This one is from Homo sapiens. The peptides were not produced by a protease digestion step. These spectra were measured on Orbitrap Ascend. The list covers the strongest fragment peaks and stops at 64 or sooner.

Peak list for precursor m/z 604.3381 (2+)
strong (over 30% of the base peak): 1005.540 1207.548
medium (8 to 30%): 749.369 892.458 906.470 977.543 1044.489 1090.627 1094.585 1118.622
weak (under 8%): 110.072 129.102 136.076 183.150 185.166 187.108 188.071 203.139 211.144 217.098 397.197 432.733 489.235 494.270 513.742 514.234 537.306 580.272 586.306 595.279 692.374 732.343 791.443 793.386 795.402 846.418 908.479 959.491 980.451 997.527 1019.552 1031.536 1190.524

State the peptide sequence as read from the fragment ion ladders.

For precursor m/z 604.3381 and charge 2+: neutral mass 1206.662 Da.

y series, reading in from the C-terminus, initial value water plus a proton (19.018):
y2 203.139: +184.121 = a gap consistent with A + L/I
y(n) 997.527: +794.388 = a gap, not read here
y(n) 1094.585: +97.058 = P
End of the y ladder to MH+: 113.08 = L/I

The b series goes from the N-terminus, and its starting value is a proton (1.007):
b2 211.144: +210.137 = a gap consistent with L/I + P
b(n) 692.374: +481.230 = a gap, not read here
b(n) 791.443: +99.069 = V
b(n) 906.470: +115.027 = D
b(n) 1005.540: +99.070 = V
b(n) 1118.622: +113.082 = L/I
Subtract the last b ion from the whole peptide (MH+, less water): 71.04 = A

Result: LP<481.230>VDVLA, incomplete where a mass is shown. Any L could be I.

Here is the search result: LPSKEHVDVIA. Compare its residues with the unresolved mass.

The gap of 481.230 is SKEH, calculated 481.228.
The whole peptide comes to 1206.661 Da, against 1206.662 measured.

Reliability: very high
Assignments: b9 = 1005.540 | b10 = 1118.622 | b8 = 906.470 | a9 = 977.543 | a10 = 1090.627 | y10 = 1094.585 | y9 = 997.527 | y2 = 203.139 | b9-H2O^2 = 494.270 | b5-H2O = 537.306 | H immonium = 110.072 | b7 = 791.443 | b2 = 211.144 | a2 = 183.150 | b6 = 692.374